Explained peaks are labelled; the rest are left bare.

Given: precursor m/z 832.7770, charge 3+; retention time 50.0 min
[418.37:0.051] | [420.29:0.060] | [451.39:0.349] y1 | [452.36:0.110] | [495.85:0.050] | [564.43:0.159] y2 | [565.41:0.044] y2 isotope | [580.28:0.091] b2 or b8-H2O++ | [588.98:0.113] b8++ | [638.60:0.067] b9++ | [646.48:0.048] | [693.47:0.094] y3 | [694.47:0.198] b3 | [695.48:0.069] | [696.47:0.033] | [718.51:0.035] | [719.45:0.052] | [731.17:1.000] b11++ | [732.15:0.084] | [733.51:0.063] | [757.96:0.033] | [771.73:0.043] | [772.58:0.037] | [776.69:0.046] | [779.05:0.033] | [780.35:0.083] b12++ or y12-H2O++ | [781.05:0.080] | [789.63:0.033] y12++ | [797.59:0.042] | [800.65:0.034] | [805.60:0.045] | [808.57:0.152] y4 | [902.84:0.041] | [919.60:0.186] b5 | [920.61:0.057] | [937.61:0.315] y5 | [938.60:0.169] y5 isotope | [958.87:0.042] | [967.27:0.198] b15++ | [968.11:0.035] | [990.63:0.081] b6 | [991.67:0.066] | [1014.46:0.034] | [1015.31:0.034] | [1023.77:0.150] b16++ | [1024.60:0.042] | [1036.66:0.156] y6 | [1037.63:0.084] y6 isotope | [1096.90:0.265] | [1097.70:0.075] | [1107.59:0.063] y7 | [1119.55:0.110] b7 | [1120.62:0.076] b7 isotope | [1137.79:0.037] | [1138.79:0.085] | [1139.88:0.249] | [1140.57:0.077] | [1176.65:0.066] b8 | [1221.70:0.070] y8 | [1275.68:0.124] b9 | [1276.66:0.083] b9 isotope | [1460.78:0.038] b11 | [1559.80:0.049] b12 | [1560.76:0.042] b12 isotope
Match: (+304.21)-FQNPQAEGVNAVEDEIK(+304.21)
Confidence: 99%
Modifications: an iTRAQ 8-plex tag on the N-terminus and an iTRAQ 8-plex tag on K17 | Chemical formula: C95[13C]14H174N28[15N]2O36 | Monoisotopic mass: 2495.3117 Da | Share of listed intensity explained: 67% | Source protein: AP2-associated protein kinase 1 (Aak1, P0C1X8) | Residues: 202-218 | Stretches of unproven order: F1-N3, P4-Q5

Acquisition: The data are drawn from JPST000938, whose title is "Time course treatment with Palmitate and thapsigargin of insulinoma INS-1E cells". The sample derives from Rattus rattus. Sample conditions: material: INS-1E insulinoma cells; strain: INS-1E. The protease used was trypsin. Tandem mass spectra were obtained on LTQ Orbitrap Velos by means of CID fragmentation. Fragment m/z values are accurate only to about 0.5.